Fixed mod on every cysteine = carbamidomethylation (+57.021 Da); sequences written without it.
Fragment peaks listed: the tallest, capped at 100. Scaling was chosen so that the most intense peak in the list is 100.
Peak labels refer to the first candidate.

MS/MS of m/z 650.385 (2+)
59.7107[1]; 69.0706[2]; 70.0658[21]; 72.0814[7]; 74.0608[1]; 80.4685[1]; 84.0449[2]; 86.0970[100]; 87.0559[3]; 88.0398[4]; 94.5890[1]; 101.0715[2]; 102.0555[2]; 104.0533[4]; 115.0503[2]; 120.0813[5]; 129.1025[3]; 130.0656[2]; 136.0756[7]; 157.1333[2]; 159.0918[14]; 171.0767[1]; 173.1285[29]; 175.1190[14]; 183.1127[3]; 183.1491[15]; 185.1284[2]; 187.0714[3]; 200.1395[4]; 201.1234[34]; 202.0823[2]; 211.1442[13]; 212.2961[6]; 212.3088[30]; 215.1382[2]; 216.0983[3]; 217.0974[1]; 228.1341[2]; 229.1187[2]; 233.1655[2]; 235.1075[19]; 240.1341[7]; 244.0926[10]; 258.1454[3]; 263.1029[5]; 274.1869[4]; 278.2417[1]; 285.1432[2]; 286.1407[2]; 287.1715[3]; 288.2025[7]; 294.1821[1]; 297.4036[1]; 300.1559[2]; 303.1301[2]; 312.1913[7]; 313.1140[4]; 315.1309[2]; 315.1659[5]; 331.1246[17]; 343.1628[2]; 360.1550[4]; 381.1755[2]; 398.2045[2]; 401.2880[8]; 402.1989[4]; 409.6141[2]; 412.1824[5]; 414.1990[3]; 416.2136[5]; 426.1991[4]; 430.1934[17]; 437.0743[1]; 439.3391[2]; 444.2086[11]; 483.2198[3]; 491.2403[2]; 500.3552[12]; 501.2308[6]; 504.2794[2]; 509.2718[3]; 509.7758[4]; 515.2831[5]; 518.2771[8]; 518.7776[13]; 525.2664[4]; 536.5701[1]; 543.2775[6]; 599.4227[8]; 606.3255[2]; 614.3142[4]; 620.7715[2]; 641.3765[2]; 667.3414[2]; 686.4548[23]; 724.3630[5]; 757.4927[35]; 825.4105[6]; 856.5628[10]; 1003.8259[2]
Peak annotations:
| m/z | ion |
|---|---|
| 175.1190 | y1 +R |
| 288.2025 | y2 +L |
| 401.2880 | y3 +L |
| 500.3552 | y4 +V |
| 599.4227 | y5 +V |
| 686.4548 | y6 +S |
| 757.4927 | y7 +A |
| 856.5628 | y8 +V |
| 201.1234 | b2 +IS |
| 258.1454 | b3 +G |
| 315.1659 | b4 +G |
| 444.2086 | b5 +E |
| 543.2775 | b6 +V |
| 614.3142 | b7 +A |
| 183.1127 | b2-H2O |
| 240.1341 | b3-H2O |
| 426.1991 | b5-H2O |
| 525.2664 | b6-H2O |
| 173.1285 | a2 |
| 287.1715 | a4 |
| 416.2136 | a5 |
| 515.2831 | a6 |
| 641.3765 | precursor-H2O^2 |
| 87.0559 | internal GG-CO |
| 115.0503 | internal GG |
| 187.0714 | internal GE |
| 202.0823 | internal SGG |
| 229.1187 | internal EV |
| 244.0926 | internal GGE |
| 286.1407 | internal GEV |
| 300.1559 | internal EVA |
| 331.1246 | internal SGGE |
| 343.1628 | internal GGEV |
| 72.0814 | immonium V |
| 84.0449 | immonium E-H2O |
| 86.0970 | immonium L/I |
| 102.0555 | immonium E |
Putative peptide: ISGGEVASVVLLR (99%)
PTMs: none
Calculated mass: 1298.7558 Da
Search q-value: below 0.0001
Organism: Cryptococcus neoformans
Neutral mass: 1298.755 Da

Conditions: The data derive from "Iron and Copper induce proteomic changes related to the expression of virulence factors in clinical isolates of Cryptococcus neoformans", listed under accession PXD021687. The sample comes from Cryptococcus neoformans VNI. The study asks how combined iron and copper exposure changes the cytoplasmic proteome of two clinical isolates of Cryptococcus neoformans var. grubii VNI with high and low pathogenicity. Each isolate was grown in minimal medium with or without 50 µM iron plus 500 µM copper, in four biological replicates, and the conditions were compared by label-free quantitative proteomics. Conditions of this sample: strain: clinical isolate 2807 (VNI); material: cytoplasmic protein extract of yeast cells; medium: minimal medium. Digestion: trypsin. The measurements were made on Q Exactive HF.